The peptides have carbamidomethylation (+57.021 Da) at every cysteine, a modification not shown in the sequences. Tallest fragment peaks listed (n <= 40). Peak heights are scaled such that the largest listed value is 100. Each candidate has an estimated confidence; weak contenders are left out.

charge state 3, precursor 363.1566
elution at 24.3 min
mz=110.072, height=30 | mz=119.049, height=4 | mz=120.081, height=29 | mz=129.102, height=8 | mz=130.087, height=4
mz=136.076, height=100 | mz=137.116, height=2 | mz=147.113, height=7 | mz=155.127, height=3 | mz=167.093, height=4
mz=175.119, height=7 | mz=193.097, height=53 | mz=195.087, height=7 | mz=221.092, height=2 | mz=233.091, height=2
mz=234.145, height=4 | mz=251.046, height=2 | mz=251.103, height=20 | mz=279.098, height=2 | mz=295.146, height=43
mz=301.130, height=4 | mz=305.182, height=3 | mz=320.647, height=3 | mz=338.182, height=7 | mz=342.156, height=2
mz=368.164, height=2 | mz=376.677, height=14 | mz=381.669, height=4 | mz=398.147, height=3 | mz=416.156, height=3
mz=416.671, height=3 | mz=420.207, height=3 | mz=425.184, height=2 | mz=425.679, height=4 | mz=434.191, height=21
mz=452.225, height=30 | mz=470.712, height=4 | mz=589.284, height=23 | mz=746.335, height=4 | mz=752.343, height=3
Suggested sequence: GYDYHNYR (confident, 99%)
Modifications: none
Chemical formula: C49H62N14O15
Calculated monoisotopic mass: 1086.4519 Da
Protein: Heterogeneous nuclear ribonucleoprotein Q (SYNCRIP, O60506)
Position in protein: 471-478
Taxon: Homo sapiens
Interpreted peaks:
mz=110.072, height=30, ann=imm(H) | mz=119.049, height=4, ann=? | mz=120.081, height=29, ann=? | mz=129.102, height=8, ann=? | mz=130.087, height=4, ann=?
mz=136.076, height=100, ann=imm(Y) | mz=137.116, height=2, ann=? | mz=147.113, height=7, ann=? | mz=155.127, height=3, ann=? | mz=167.093, height=4, ann=?
mz=175.119, height=7, ann=y1 | mz=193.097, height=53, ann=a2 | mz=195.087, height=7, ann=? | mz=221.092, height=2, ann=b2 | mz=233.091, height=2, ann=?
mz=234.145, height=4, ann=? | mz=251.046, height=2, ann=? | mz=251.103, height=20, ann=internal-YD-CO | mz=279.098, height=2, ann=internal-YD | mz=295.146, height=43, ann=y4++
mz=301.130, height=4, ann=internal-YH | mz=305.182, height=3, ann=? | mz=320.647, height=3, ann=? | mz=338.182, height=7, ann=y2 | mz=342.156, height=2, ann=?
mz=368.164, height=2, ann=y5-NH3++ | mz=376.677, height=14, ann=y5++ | mz=381.669, height=4, ann=? | mz=398.147, height=3, ann=? | mz=416.156, height=3, ann=internal-DYH
mz=416.671, height=3, ann=? | mz=420.207, height=3, ann=? | mz=425.184, height=2, ann=y6-H2O++ | mz=425.679, height=4, ann=y6-NH3++ | mz=434.191, height=21, ann=y6++
mz=452.225, height=30, ann=y3 | mz=470.712, height=4, ann=? | mz=589.284, height=23, ann=y4 | mz=746.335, height=4, ann=? | mz=752.343, height=3, ann=y5

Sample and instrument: The sample originates from Homo sapiens. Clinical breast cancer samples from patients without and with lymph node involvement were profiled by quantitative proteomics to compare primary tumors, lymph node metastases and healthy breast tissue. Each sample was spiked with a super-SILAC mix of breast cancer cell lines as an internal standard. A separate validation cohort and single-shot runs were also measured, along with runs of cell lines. The method of fragmentation was HCD.